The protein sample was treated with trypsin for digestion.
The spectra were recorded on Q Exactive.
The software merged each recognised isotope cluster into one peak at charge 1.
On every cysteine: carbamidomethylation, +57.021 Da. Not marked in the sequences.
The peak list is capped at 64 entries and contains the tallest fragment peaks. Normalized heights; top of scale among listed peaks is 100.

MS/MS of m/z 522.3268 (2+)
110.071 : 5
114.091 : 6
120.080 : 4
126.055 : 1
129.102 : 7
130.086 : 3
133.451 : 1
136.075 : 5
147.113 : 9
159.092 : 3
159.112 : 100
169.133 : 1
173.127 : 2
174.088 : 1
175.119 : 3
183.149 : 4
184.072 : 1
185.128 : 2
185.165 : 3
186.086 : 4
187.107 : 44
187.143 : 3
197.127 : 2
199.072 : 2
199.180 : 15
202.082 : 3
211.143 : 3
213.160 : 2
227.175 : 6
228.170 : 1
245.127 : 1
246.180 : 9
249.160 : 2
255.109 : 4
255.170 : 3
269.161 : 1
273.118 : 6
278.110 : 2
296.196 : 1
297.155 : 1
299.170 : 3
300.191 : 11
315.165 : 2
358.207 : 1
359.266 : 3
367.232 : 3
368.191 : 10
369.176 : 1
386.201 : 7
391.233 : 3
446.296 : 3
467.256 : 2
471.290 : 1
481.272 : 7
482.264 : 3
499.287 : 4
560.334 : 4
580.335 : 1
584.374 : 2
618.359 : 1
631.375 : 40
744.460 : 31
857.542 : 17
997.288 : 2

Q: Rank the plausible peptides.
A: SVILANSIVK, probability 0.99

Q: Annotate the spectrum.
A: 129.102: y1-H2O, 130.086: y1-NH3, 147.113: y1, 159.112: a2, 174.088: int(NS-CO), 184.072: int(NS-H2O), 185.128: int(LA), 185.165: int(VI-CO), 186.086: int(AN), 187.107: b2, 199.180: int(IL-CO), 202.082: int(NS), 213.160: int(VI), 227.175: int(IL), 228.170: y2-H2O, 246.180: y2, 255.109: int(ANS-H2O), 273.118: int(ANS), 297.155: int(NSI-H2O), 299.170: int(LAN), 300.191: b3, 315.165: int(NSI), 359.266: y3, 386.201: int(LANS), 446.296: y4, 560.334: y5, 631.375: y6, 744.460: y7, 857.542: y8

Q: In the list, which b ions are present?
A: b2 and b3.

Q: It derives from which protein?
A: Mannose-1-phosphate guanyltransferase (DASC09_063360, A0AAV5QVR3, Saccharomycopsis crataegensis), residues 293 to 302.